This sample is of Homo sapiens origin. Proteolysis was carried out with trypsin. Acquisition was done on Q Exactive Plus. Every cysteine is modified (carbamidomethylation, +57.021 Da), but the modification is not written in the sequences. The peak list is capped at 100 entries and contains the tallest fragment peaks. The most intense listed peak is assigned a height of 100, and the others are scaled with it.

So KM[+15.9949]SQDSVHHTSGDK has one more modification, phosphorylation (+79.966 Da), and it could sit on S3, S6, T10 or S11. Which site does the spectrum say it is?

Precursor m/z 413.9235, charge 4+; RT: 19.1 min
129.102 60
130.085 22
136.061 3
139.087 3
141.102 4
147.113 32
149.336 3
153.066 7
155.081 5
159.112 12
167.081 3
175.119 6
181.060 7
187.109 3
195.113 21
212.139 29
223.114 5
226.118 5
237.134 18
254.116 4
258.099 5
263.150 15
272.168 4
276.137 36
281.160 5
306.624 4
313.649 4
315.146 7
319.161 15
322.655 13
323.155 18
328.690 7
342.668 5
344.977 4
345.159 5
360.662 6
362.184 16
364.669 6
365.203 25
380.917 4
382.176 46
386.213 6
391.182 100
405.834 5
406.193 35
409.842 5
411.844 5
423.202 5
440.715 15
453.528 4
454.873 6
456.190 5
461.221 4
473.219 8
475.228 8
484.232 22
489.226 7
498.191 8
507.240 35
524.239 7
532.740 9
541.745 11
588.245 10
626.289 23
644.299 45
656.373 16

The modification is placed on S3, which gives KM[+15.9949]S[+79.9663]QDSVHHTSGDK. Take y9+++ at 323.155, y9++ at 484.232 and y10++ at 541.745: this evidence fits S3 and not S6. The ion evidence from y7++ at 391.182, y5 at 507.240 and y6 at 644.299 matches a modified S3 and not a modification on T10. With the modification on S3 there is a fit to y7++ at 391.182, y4 at 406.193 and y6 at 644.299; with it on S11 there is not.

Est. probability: 98%
Annotated peaks: {"391.182": "y7++", "129.102": "y1-H2O", "382.176": "y7-H2O++", "644.299": "y6", "276.137": "b2", "406.193": "y4", "507.240": "y5", "147.113": "y1", "212.139": "b2-CH4SO", "626.289": "y6-H2O", "130.085": "y1-NH3", "484.232": "y9++", "323.155": "y9+++", "237.134": "int VH", "319.161": "y3", "440.715": "y8++", "322.655": "y6++", "159.112": "int SV-CO", "541.745": "y10++", "588.245": "b5-H3PO4", "532.740": "y10-H2O++", "475.228": "y9-H2O++", "473.219": "b4-H3PO4", "489.226": "y5-H2O", "345.159": "b3-H3PO4", "313.649": "y6-H2O++", "187.109": "int SV"}